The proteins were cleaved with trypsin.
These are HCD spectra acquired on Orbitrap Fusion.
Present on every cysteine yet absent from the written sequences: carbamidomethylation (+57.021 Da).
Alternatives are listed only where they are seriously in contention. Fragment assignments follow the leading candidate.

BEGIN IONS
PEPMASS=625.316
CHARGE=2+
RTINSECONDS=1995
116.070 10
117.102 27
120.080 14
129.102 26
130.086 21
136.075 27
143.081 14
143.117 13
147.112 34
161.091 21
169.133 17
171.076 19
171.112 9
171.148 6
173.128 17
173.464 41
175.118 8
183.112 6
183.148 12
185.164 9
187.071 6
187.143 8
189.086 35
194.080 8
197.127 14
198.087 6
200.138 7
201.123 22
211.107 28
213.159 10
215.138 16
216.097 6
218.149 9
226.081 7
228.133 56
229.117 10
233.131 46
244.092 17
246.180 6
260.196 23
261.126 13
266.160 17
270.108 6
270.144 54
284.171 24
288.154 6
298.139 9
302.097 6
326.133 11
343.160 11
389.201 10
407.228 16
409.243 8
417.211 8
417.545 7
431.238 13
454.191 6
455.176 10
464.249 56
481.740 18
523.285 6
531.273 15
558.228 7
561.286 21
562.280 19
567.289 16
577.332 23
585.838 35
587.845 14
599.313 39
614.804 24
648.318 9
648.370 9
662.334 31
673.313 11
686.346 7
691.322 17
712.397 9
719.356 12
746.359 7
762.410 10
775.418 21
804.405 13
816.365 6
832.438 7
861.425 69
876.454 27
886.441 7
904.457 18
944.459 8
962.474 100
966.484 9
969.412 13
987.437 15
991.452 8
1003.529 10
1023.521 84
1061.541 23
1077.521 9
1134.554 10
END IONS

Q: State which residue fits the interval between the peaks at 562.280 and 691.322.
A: With a residue mass of 129.043, glutamate (E) matches the gap of 129.042.

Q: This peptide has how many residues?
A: It has 11 residues.

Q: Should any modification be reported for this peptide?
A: Modifications to report: none.

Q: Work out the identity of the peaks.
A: [(147.112, "y1"), (284.171, "y2"), (431.238, "y3"), (562.280, "y4"), (691.322, "y5"), (804.405, "y6"), (861.425, "y7"), (962.474, "y8"), (481.740, "y8 2+"), (1061.541, "y9"), (531.273, "y9 2+"), (189.086, "b2"), (288.154, "b3"), (389.201, "b4"), (129.102, "y1-H2O"), (130.086, "y1-NH3"), (266.160, "y2-H2O"), (673.313, "y5-H2O"), (944.459, "y8-H2O"), (171.076, "b2-H2O"), (270.144, "b3-H2O"), (161.091, "a2"), (120.080, "imm(F)")]

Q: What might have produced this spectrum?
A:
* STVTGLEMFHK 99%
Likely interfering peptide: VQFNNAIGPYK (2+, m/z 625.83): b2 228.133, y3 407.228, y4 464.249, y5 577.332, y6 648.370, y7 762.410, y8 876.454, y9 1023.521